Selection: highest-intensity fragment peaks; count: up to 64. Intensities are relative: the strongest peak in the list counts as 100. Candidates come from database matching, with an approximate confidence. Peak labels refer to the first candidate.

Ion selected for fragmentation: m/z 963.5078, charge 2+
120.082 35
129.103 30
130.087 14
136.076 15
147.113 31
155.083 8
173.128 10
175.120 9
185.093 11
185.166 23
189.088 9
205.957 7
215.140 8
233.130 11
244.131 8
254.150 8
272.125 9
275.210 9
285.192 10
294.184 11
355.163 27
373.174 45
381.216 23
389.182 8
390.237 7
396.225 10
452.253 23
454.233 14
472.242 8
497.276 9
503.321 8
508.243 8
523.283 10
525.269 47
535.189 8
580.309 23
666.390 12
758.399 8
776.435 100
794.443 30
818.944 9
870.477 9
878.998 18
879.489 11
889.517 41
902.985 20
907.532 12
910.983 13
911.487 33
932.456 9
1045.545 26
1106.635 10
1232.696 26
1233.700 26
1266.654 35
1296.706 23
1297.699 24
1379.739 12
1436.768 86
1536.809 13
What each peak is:
- 147.11: y(1)
- 275.21: y(2)
- 390.24: y(3)
- 503.32: y(4)
- 666.39: y(5)
- 794.44: y(7)
- 907.53: y(8)
- 1106.64: y(10)
- 1266.65: y(11)
- 1379.74: y(12)
- 1436.77: y(13)
- 818.94: y(15)^2
- 189.09: b(2)
- 129.10: y(1)-H2O
- 130.09: y(1)-NH3
- 776.44: y(7)-H2O
- 889.52: y(8)-H2O
- 910.98: y(17)-H2O^2
- 911.49: y(17)-NH3^2
- 272.13: b(3)-H2O
- 373.17: b(4)-H2O
- 472.24: b(5)-H2O
- 244.13: internal DK
- 136.08: immonium Y
Putative peptide: STTTVGLC(cam)QALGAYLDKK (0.99)
PTMs: carbamidomethylation on C8 | Chemical formula: C83H140N22O28S | Precursor mass error: +4.3 ppm | Share of listed intensity explained: 50% | Bond coverage: 13 of 17 | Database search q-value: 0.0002

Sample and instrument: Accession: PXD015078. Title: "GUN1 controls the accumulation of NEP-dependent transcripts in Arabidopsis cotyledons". Sample organism: Arabidopsis thaliana. Sample details: strain: Col-0; genotype: wild type; material: seedlings (cotyledons); treatment: lincomycin; time: 6 days after sowing; extract: soluble protein fraction. The peptides come from proteins digested with trypsin. For these measurements the instrument was Q Exactive.